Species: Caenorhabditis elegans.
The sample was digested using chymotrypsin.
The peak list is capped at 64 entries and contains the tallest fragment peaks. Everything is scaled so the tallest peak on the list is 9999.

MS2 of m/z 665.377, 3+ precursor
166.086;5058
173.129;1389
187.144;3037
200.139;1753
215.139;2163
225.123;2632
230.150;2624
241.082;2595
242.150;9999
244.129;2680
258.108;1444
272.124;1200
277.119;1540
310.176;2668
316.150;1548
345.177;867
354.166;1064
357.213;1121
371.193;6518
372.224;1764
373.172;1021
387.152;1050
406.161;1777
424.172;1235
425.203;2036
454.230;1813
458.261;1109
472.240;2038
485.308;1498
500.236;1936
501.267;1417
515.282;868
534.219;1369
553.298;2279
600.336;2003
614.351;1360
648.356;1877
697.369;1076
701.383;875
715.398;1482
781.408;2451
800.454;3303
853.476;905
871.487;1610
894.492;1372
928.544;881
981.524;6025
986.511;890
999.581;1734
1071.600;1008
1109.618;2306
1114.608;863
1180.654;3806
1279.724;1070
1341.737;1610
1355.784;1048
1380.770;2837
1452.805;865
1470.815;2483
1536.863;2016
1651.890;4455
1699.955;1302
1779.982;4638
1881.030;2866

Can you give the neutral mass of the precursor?
1993.109 Da, from (m/z − 1.00728) × 3.

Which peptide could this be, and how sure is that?
ITKDGVTVAKSIDLKDKY, very strong, 99%

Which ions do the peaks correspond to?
{"a2": 187.14, "b2": 215.14, "int. DGV": 272.12, "y2": 310.18, "int. SID": 316.15, "int. TKD": 345.18, "int. DLK": 357.21, "int. KDK": 372.22, "int. DGVT": 373.17, "y3": 425.20, "b4": 458.26, "int. DLKD": 472.24, "int. LKDK": 485.31, "b5": 515.28, "y4": 553.30, "b6": 614.35, "b7": 715.40, "y6": 781.41, "y7": 894.49, "y8": 981.52, "y9": 1109.62, "y10": 1180.65, "y11": 1279.72, "y12": 1380.77, "y14": 1536.86, "y15": 1651.89, "y16": 1779.98, "y17": 1881.03}

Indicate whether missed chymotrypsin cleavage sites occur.
Missed cleavage count: 1; located after L14.

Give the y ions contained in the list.
y2, y3, y4, y6, y7, y8, y9, y10, y11, y12, y14, y15, y16 and y17.